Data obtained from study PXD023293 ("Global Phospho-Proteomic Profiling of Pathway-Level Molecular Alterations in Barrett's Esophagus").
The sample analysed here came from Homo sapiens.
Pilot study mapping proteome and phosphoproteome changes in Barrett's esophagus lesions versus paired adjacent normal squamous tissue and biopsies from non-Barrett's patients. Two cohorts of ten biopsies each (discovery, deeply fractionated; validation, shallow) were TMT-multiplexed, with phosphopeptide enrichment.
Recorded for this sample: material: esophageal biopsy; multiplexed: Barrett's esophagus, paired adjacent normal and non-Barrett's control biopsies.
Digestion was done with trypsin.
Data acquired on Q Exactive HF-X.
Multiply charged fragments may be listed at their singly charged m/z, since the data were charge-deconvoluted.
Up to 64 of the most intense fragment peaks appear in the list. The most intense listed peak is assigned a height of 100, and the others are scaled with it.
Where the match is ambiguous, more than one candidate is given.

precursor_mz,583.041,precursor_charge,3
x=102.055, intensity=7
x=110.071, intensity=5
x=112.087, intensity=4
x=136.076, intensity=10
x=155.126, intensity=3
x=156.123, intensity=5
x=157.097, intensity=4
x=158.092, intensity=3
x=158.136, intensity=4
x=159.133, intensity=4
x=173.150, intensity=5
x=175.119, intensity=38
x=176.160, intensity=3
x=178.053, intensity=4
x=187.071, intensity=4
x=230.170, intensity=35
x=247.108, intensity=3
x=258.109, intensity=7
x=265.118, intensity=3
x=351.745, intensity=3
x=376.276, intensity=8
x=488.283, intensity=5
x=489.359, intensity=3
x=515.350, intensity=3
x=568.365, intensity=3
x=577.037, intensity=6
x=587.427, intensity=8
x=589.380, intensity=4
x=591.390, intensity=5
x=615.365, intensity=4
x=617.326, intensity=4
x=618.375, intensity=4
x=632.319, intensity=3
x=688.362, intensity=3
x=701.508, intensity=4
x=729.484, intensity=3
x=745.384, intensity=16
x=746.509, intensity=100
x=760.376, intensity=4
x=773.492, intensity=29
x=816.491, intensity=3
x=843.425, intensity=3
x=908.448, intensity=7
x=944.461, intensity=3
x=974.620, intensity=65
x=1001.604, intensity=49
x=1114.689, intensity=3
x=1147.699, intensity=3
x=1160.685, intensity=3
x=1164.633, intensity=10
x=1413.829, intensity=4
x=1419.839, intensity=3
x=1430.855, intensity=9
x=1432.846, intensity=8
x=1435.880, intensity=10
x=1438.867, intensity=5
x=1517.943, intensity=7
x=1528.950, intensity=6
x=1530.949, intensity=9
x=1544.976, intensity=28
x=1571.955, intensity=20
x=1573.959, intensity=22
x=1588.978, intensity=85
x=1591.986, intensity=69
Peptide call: [TMT6plex]-K[TMT6plex]ADIDLTK[TMT6plex]R
Assignment confidence: 98%
Close rivals: n/a
Mods: a TMT 6/10/11-plex tag on the N-terminus, a TMT 6/10/11-plex tag on K1 and a TMT 6/10/11-plex tag on K8
Theoretical neutral mass: 1746.0972 Da
Backbone bonds with an ion: 5 of 8
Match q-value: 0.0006
Protein's organism: Homo sapiens
Observed mass: 1746.101 Da
Annotation:
x=102.055, intensity=7, id=?
x=110.071, intensity=5, id=?
x=112.087, intensity=4, id=imm(R-NH3)
x=136.076, intensity=10, id=?
x=155.126, intensity=3, id=?
x=156.123, intensity=5, id=?
x=157.097, intensity=4, id=?
x=158.092, intensity=3, id=y1-NH3
x=158.136, intensity=4, id=?
x=159.133, intensity=4, id=?
x=173.150, intensity=5, id=?
x=175.119, intensity=38, id=y1
x=176.160, intensity=3, id=?
x=178.053, intensity=4, id=?
x=187.071, intensity=4, id=?
x=230.170, intensity=35, id=cleaved tag
x=247.108, intensity=3, id=?
x=258.109, intensity=7, id=?
x=265.118, intensity=3, id=?
x=351.745, intensity=3, id=?
x=376.276, intensity=8, id=?
x=488.283, intensity=5, id=?
x=489.359, intensity=3, id=?
x=515.350, intensity=3, id=y2-NH3
x=568.365, intensity=3, id=?
x=577.037, intensity=6, id=parent-H2O+++
x=587.427, intensity=8, id=b1
x=589.380, intensity=4, id=?
x=591.390, intensity=5, id=?
x=615.365, intensity=4, id=?
x=617.326, intensity=4, id=?
x=618.375, intensity=4, id=?
x=632.319, intensity=3, id=?
x=688.362, intensity=3, id=?
x=701.508, intensity=4, id=?
x=729.484, intensity=3, id=y4-NH3
x=745.384, intensity=16, id=?
x=746.509, intensity=100, id=y4
x=760.376, intensity=4, id=?
x=773.492, intensity=29, id=b3
x=816.491, intensity=3, id=?
x=843.425, intensity=3, id=?
x=908.448, intensity=7, id=?
x=944.461, intensity=3, id=?
x=974.620, intensity=65, id=y6
x=1001.604, intensity=49, id=b5
x=1114.689, intensity=3, id=b6
x=1147.699, intensity=3, id=?
x=1160.685, intensity=3, id=y8
x=1164.633, intensity=10, id=?
x=1413.829, intensity=4, id=?
x=1419.839, intensity=3, id=?
x=1430.855, intensity=9, id=?
x=1432.846, intensity=8, id=?
x=1435.880, intensity=10, id=?
x=1438.867, intensity=5, id=?
x=1517.943, intensity=7, id=?
x=1528.950, intensity=6, id=?
x=1530.949, intensity=9, id=?
x=1544.976, intensity=28, id=?
x=1571.955, intensity=20, id=?
x=1573.959, intensity=22, id=?
x=1588.978, intensity=85, id=?
x=1591.986, intensity=69, id=?